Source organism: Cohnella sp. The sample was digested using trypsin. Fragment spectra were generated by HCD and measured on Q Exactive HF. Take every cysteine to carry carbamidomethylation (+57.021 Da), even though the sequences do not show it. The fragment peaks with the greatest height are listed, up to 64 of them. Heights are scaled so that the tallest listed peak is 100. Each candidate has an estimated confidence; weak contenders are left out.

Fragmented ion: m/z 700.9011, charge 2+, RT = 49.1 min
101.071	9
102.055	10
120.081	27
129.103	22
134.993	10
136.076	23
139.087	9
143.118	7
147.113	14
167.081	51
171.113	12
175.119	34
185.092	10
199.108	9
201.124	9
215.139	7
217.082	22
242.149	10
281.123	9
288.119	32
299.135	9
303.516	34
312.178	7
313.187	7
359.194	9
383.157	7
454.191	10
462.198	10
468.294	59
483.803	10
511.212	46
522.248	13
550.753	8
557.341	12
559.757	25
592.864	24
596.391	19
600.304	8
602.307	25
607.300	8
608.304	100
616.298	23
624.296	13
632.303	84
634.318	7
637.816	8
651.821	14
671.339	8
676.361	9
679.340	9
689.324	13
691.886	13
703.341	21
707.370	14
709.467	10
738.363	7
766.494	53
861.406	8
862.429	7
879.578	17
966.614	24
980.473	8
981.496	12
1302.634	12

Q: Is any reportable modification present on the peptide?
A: None.

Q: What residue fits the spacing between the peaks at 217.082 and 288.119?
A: For a gap of 71.037, the match is alanine (A), with residue mass 71.037.

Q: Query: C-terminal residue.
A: R (arginine).

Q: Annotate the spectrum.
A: 175.119: y1 +R, 468.294: y4 +PPV, 596.391: y5 +K, 709.467: y6 +L, 766.494: y7 +G, 879.578: y8 +L, 966.614: y9 +S, 483.803: y9^2, 557.341: y10^2 +F, 592.864: y11^2 +A, 217.082: b2 +TD, 288.119: b3 +A, 691.886: prec-18^2, 120.081: Imm-F

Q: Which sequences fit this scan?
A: TDAFSLGLKPPVR [confident]